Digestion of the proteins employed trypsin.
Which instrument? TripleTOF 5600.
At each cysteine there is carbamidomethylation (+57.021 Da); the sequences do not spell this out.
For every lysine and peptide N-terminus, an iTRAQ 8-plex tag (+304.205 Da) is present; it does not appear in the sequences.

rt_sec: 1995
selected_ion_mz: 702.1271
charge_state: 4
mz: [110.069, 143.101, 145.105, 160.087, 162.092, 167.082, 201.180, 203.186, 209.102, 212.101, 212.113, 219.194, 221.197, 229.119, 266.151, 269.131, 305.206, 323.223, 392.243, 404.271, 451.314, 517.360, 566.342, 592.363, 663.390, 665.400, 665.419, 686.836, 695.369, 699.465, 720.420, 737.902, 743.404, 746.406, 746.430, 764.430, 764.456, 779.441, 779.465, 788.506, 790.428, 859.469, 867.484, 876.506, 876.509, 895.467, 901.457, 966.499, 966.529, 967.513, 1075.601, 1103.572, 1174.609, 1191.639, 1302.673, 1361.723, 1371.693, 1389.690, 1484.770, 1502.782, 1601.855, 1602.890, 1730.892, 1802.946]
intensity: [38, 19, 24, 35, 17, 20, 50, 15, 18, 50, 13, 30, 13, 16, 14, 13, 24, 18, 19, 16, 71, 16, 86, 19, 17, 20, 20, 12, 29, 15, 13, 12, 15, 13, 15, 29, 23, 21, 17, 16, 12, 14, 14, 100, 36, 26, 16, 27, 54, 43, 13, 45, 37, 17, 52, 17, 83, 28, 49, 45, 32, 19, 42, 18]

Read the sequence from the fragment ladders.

The precursor ion at m/z 702.1271 carries charge 4+, so its neutral mass is 2804.479 Da.

Take water plus a proton (19.018) as the start and read the y series from the C-terminus:
y1 451.314: +432.296 = K(+304.21)
y2 566.342: +115.028 = D
y3 665.419: +99.077 = V
y4 779.465: +114.046 = N
y5 876.509: +97.044 = P
y7 1075.601: +199.092 = a gap, perhaps A + Q
The last y ion falls 1729.89 short of MH+, which corresponds to residues not identified by this step

b series read N-terminus first; origin at a proton (1.007):
b1 392.243: +391.236 = S with the terminal +304.21
b3 592.363: +200.120 = a gap, perhaps L/I + S, or T + V
b4 663.390: +71.027 = A
b5 764.456: +101.066 = T
b7 966.529: +202.073 = a gap, perhaps A + M, or D + S
b8 1103.572: +137.043 = H
b9 1174.609: +71.037 = A
b10 1302.673: +128.064 = Q
b11 1389.690: +87.017 = S
b12 1502.782: +113.092 = L/I
b13 1601.855: +99.073 = V
b14 1730.892: +129.037 = E

That gives S<gap 200.120>AT<gap 202.073>HAQSLVE<gap 199.092>PNVDK; these steps do not settle the rest. L = Leu or Ile.

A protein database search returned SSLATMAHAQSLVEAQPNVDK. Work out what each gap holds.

Gap 200.120 -> SL (200.116)
Gap 202.073 -> MA (202.078)
Gap 199.092 -> AQ (199.096)
Total: 2804.495 Da calculated, 2804.479 Da from the precursor.

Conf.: 99%
Identified fragments: 451.314 y1+, 566.342 y2+, 665.419 y3+, 779.465 y4+, 876.509 y5+, 1075.601 y7+, 392.243 b1+, 592.363 b3+, 663.390 b4+, 764.456 b5+, 966.529 b7+, 1103.572 b8+, 1174.609 b9+, 1302.673 b10+, 1389.690 b11+, 695.369 b11++, 1502.782 b12+, 1601.855 b13+, 1730.892 b14+, 901.457 b15++, 859.469 y5-NH3+, 743.404 y11-H2O++, 746.430 b5-H2O+, 1371.693 b11-H2O+, 686.836 b11-NH3++, 1484.770 b12-H2O+, 209.102 internal AH, 212.101 internal PN, 229.119 internal VE, 110.069 Imm-H